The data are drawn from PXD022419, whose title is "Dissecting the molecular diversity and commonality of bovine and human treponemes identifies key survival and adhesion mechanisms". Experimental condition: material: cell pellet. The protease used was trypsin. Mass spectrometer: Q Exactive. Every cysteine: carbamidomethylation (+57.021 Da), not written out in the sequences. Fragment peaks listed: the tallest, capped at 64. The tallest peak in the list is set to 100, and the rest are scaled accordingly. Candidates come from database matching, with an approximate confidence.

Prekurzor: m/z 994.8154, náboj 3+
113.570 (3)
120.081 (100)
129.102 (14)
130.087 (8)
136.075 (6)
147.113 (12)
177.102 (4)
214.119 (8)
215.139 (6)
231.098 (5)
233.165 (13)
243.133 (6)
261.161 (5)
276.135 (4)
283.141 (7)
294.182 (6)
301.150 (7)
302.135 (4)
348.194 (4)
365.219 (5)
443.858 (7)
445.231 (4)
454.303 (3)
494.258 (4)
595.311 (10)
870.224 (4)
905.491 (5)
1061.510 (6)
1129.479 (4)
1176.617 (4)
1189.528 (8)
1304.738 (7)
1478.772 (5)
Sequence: VNSVGAGDSMVAGFIAGFLETNSYTEAFK
Confidence: 90%
Modifications: none
Molecular formula: C133H200N32O44S
Theoretical neutral mass: 2981.4117 Da
Error: +4.2 ppm
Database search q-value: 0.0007
Source protein: 1-phosphofructokinase (fruK, A0A0B7GSE7)
Location: 244-272
Precursor neutral mass: 2981.424 Da
Interpreted peaks: 120.081: imm(F); 129.102: y1-H2O+; 130.087: y1-NH3+; 136.075: imm(Y); 147.113: y1+; 214.119: b2+; 215.139: int(LE-CO); 231.098: int(ET); 233.165: int(FI-CO); 243.133: int(LE); 261.161: int(FI); 276.135: int(AGF); 283.141: b3-H2O+; 294.182: y2+; 301.150: b3+; 302.135: int(TEA); 348.194: y3-NH3+; 365.219: y3+; 494.258: y4+; 595.311: y5+; 1189.528: y10+